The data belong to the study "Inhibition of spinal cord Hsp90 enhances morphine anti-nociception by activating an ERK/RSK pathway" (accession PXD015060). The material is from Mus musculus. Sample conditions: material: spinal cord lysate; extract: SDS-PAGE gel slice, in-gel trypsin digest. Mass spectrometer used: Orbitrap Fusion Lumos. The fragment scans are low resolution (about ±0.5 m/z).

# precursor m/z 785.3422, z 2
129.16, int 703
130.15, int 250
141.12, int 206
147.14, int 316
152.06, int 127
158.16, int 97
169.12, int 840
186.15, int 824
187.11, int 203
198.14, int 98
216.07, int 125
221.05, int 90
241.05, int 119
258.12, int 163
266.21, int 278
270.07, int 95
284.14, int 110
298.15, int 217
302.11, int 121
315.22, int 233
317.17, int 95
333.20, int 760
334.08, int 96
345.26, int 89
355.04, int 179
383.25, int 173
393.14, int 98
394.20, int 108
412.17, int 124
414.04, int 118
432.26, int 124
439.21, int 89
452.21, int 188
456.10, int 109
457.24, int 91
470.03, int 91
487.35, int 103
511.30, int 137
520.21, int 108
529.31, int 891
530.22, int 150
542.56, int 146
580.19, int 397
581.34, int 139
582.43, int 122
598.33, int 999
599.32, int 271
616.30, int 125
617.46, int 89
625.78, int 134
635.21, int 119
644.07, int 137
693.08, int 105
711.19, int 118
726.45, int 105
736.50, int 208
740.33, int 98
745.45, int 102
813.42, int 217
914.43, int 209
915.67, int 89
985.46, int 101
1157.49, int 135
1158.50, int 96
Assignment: GQEGDATSKS(+79.97)PVGEK
P(correct): 0.95
Alternative assignments: none
Modifications: phosphorylation on S10
Mass error: -1.3 ppm
Bonds covered: 6 of 14
Protein match: Periaxin (Prx, O55103)
Organism: Mus musculus
Residues whose order the peaks leave open: G1-Q2, E3-D5, A6-S10, G13-E14
Interpreted peaks: 147.14 = y1; 333.20 = y3; 432.26 = y4; 529.31 = y5; 186.15 = b2; 487.35 = b5; 129.16 = y1-H2O; 258.12 = y2-H2O; 511.30 = y5-H2O; 598.33 = y6-H3PO4; 726.45 = y7-H3PO4; 813.42 = y8-H3PO4; 914.43 = y9-H3PO4; 985.46 = y10-H3PO4; 169.12 = b2-NH3; 298.15 = b3-NH3; 158.16 = a2; 315.22 = b3 or y3-H2O; 736.50 = precursor-H3PO4^2; 599.32 = y6-H3PO4+i